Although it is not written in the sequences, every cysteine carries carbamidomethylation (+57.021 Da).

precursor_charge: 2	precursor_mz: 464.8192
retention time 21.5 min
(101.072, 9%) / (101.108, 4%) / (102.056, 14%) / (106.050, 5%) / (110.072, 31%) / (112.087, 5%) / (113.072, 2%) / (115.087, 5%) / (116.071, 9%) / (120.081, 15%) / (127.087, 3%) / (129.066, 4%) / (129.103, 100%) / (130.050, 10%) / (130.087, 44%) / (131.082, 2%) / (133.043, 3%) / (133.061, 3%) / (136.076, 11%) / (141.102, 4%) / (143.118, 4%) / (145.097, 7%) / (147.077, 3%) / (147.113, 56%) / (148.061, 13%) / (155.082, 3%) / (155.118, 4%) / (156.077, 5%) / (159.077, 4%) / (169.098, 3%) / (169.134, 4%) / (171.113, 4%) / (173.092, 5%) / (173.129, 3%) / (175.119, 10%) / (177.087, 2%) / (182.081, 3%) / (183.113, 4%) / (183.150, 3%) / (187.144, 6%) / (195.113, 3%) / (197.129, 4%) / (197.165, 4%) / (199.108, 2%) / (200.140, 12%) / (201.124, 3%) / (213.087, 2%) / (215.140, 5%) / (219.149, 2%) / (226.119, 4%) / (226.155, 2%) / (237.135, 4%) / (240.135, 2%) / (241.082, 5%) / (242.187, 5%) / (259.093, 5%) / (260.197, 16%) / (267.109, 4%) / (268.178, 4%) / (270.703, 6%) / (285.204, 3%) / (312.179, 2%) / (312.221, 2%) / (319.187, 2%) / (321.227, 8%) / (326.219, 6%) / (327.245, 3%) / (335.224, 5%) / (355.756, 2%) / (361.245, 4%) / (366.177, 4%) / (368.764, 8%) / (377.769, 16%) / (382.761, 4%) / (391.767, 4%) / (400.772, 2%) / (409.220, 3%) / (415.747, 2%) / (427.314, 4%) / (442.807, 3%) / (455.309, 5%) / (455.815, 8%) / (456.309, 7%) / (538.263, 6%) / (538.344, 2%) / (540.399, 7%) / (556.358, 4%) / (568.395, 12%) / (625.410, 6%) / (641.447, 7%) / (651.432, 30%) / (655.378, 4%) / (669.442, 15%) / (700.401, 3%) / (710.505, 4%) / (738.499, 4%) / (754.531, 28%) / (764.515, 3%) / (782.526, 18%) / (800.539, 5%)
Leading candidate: KRGILTLK (probable)
Calculated mass: 927.6229 Da
Mass error: +1.0 ppm
Explained intensity: 52%
Measured neutral mass: 927.624 Da
What each peak is: 101.108 is a1, 112.087 is immonium R-NH3, 129.103 is y1-H2O, 130.087 is y1-NH3, 147.113 is y1, 242.187 is y2-H2O, 260.197 is y2, 268.178 is b2-NH3, 285.204 is b2, 326.219 is b6-H2O^2, 335.224 is b6^2, 361.245 is y3, 382.761 is b7-H2O^2, 391.767 is b7^2, 400.772 is y7^2, 427.314 is a4, 455.309 is b4, 455.815 is p-H2O^2, 456.309 is p-NH3^2, 540.399 is a5, 568.395 is b5, 641.447 is a6, 651.432 is b6-H2O, 669.442 is b6, 754.531 is a7, 764.515 is b7-H2O, 782.526 is b7, 800.539 is y7

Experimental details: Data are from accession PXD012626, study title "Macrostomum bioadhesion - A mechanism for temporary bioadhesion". Sample source (organism): Macrostomum lignano. Digestion protease: Lys-N. Instrument: Q Exactive; fragmentation: HCD.